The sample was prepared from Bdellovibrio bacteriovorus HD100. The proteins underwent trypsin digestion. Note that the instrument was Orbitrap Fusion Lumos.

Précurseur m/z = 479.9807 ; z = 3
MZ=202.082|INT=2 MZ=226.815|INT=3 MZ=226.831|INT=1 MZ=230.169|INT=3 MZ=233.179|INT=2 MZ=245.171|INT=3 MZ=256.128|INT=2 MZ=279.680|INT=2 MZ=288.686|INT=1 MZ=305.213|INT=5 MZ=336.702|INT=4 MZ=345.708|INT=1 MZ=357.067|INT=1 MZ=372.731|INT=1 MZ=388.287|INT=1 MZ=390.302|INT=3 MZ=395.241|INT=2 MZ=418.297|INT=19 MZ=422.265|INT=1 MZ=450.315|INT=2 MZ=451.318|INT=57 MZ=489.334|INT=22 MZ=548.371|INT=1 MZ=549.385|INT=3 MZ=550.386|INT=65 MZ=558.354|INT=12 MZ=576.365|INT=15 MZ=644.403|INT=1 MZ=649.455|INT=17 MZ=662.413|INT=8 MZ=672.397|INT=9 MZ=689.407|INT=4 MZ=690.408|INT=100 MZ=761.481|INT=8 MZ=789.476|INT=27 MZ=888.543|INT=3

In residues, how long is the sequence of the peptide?
Length: 8 residues.

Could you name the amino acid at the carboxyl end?
K = lysine.

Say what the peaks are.
202.082 int. SN, 305.213 cleaved tag, 390.302 a1+, 418.297 b1+, 451.318 y1+, 489.334 b2+, 548.371 a3+, 550.386 y2+, 558.354 b3-H2O+, 576.365 b3+, 649.455 y3+, 662.413 a4+, 672.397 b4-H2O+, 690.408 b4+, 761.481 a5+, 789.476 b5+, 888.543 b6+

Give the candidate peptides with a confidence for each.
[+304.2071]-LASNVVVK[+304.2071] (confidence 99%)

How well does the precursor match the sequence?
m/z calculated: 479.9810. Resulting error: -0.6 ppm.

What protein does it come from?
Probable transaldolase (tal, Q6MRM6), residues 76 to 83.

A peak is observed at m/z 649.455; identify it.
m/z 649.455 is labelled y3+, which refers to the last 3 residues (VVK), charge 1+.